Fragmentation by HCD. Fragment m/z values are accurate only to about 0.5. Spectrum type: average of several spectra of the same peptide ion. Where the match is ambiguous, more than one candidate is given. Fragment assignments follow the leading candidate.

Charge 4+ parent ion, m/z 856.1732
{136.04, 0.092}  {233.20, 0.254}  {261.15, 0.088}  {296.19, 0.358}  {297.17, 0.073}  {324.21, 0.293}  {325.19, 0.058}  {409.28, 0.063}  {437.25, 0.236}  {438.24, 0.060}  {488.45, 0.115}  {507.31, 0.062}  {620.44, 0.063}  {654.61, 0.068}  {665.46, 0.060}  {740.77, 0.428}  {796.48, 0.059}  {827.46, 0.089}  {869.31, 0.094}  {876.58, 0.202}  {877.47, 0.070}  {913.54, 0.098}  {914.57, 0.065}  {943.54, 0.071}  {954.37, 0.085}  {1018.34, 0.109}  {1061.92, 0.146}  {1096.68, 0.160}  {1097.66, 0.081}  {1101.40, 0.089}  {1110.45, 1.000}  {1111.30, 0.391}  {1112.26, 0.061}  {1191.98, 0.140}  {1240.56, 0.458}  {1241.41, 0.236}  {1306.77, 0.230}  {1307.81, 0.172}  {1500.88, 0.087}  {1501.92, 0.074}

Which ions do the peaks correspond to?
y4 = 488.45, y8 = 876.58, y10 +GY = 1096.68, y12 +PL = 1306.77, y14 +GH = 1500.88, y16++ +HV = 869.31, y18++ +GL = 954.37, y20++ +GA = 1018.34, y21++ +S = 1061.92, y22++ +P = 1110.45, y22+++ = 740.77, y24++ +PY = 1240.56, y24+++ = 827.46, b2 +C[Carbamidomethyl]Y = 324.21, b3 +I = 437.25, b5 +LD = 665.46, b6 +M = 796.48, b7 +F = 943.54, y22-H2O++ = 1101.40, a2 = 296.19, a3 = 409.28, y23++ or b22++ = 1191.98, Y immonium = 136.04, b3 isotope = 438.24, y8 isotope = 877.47, y10 isotope = 1097.66, y12 isotope = 1307.81, y14 isotope = 1501.92

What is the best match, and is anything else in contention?
C[Carbamidomethyl]YILDMFPYPSGAGLHVGHPLGYTATDILSR - high

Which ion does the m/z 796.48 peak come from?
That peak, m/z 796.48, is b6: the first 6 residues (CYILDM), charge 1+.